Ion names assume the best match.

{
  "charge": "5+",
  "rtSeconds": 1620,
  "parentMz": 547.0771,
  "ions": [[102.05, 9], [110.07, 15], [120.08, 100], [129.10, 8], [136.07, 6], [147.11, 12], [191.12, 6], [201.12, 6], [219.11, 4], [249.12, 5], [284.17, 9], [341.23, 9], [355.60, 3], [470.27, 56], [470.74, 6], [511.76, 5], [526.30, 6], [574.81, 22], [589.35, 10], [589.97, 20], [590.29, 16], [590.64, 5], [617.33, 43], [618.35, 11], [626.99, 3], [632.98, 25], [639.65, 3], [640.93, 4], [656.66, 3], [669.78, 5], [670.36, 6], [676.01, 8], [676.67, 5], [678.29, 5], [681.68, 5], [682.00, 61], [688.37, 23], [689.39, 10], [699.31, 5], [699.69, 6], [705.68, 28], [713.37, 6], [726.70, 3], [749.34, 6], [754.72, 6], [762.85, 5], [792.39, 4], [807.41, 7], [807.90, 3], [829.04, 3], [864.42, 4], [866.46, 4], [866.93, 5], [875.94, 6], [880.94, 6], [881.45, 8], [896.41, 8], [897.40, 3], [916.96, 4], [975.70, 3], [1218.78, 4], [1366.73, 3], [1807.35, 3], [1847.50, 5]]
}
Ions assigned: {"y1+ +K": 147.11, "y2+ +H": 284.17, "y10++": 574.81, "y15+++": 589.97, "y16+++ +E": 632.98, "y17+++ +F": 682.00, "y18+++ +A": 705.68, "b3+ +RIA": 341.23, "b4+ +E": 470.27, "b5+ +F": 617.33, "b6+ +A": 688.37, "y1-H2O+": 129.10, "y15-NH3++": 875.94, "b6-H2O+": 670.36, "internal FA-CO": 191.12, "internal VT": 201.12, "internal FA": 219.11, "imm. E": 102.05, "imm. H": 110.07, "imm. F": 120.08, "imm. Y": 136.07}
Sequence: RIAEFAFEYARNN(deam)HRSNVTAVHK, toss-up / RIAEFAFEYARN(deam)NHRSNVTAVHK, long shot / RIAEFAFEYARNNHRSNVTAVHK at M+1, long shot
Protein's organism: Homo sapiens
Measured neutral mass: 2730.349 Da

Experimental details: In terms of species, the sample is from Homo sapiens. The sample was digested using trypsin. Fragmented by HCD.